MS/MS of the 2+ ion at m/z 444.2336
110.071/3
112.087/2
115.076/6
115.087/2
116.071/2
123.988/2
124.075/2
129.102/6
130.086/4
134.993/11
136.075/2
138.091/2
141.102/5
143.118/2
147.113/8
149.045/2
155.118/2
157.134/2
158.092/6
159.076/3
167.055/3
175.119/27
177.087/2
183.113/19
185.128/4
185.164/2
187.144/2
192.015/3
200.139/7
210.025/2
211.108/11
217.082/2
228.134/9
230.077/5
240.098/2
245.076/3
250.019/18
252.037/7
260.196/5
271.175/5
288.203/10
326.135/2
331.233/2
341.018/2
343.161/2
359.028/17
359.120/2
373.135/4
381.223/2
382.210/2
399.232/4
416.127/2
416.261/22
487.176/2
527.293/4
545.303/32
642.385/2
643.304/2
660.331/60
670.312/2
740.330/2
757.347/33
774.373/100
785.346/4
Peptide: INDEQLR (confident)
Molecular formula: C36H62N12O14
Calculated monoisotopic mass: 886.4508 Da
Precursor mass error: +2.0 ppm
Explained intensity: 67%
Backbone bonds with an ion: 6 of 6
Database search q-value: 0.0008
Explained peaks: 112.087 Imm-R-NH3; 158.092 y(1)-NH3; 175.119 y(1); 200.139 a(2); 211.108 b(2)-NH3; 217.082 internal-DE-CO; 228.134 b(2); 230.077 internal-ND; 245.076 internal-DE; 271.175 y(2)-NH3; 288.203 y(2); 326.135 b(3)-NH3; 343.161 b(3); 359.120 internal-NDE; 373.135 internal-DEQ; 399.232 y(3)-NH3; 416.261 y(3); 487.176 internal-NDEQ; 527.293 y(4)-H2O; 545.303 y(4); 643.304 y(5)-NH3; 660.331 y(5); 757.347 y(6)-NH3; 774.373 y(6)

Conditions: Sample: Synechococcus elongatus PCC 7942 = FACHB-805. Sample conditions: strain: PCC 7942; material: cells; genotype: sucrose export strain (CscB-SPS); extract: streptavidin-enriched biotinylated proteins; comparison: ManS-APEX2 bait versus parent strain without fusion. The protease here was trypsin. Measured on Q Exactive. Note that fragments of known charge are reported as if singly charged.